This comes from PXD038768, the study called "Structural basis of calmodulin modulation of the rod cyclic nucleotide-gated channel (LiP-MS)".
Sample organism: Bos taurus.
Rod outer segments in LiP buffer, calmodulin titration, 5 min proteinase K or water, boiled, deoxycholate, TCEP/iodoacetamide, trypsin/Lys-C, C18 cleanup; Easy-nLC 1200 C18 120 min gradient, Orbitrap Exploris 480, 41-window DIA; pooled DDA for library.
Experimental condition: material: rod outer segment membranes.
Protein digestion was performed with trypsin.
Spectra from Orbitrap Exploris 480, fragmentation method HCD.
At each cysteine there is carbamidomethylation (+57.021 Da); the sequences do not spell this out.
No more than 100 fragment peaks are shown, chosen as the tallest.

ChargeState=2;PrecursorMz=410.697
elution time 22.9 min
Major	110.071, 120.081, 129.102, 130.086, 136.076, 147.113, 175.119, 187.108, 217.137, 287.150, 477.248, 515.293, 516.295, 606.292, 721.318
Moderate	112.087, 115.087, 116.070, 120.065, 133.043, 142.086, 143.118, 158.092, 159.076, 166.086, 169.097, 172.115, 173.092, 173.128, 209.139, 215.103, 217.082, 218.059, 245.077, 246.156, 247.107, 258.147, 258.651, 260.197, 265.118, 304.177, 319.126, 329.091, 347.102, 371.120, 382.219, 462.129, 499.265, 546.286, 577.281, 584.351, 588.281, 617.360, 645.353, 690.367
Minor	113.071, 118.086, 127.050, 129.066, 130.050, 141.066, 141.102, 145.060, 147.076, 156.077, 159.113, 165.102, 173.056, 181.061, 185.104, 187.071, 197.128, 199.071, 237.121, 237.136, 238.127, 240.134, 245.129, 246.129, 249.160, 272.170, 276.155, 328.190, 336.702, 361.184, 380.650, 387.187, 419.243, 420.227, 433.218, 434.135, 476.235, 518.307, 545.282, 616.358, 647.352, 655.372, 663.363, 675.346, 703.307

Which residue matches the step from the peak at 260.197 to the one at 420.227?
The distance between the peaks is 160.030, which fits the residue mass of cysteine (C) with carbamidomethylation, 160.031.

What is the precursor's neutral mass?
Subtract 1.00728 from the m/z and multiply the result by 2: 819.379 Da.

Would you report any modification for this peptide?
No modification to report.

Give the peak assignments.
y1 +K = 147.113, y2 +L = 260.197, y3 +C = 420.227, y4 +G = 477.248, y5 +E = 606.292, y6 +D = 721.318, b2 +VD = 215.103, y1-H2O = 129.102, y1-NH3 = 130.086, y5-H2O = 588.281, y6-H2O = 703.307, a2 = 187.108, internal EGC-H2O = 329.091, internal EGC = 347.102, internal DEGC = 462.129, imm C(cam) = 133.043

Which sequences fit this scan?
- VDEGCLK, almost certain

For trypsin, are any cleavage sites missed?
Count: 0.

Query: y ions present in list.
y1, y2, y3, y4, y5 and y6.

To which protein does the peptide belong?
Diacylglycerol kinase (DGKE, E1B7K6), residues 91 to 97.

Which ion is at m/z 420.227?
Peak at m/z 420.227, assigned y3: the last 3 residues (CLK), charge 1+.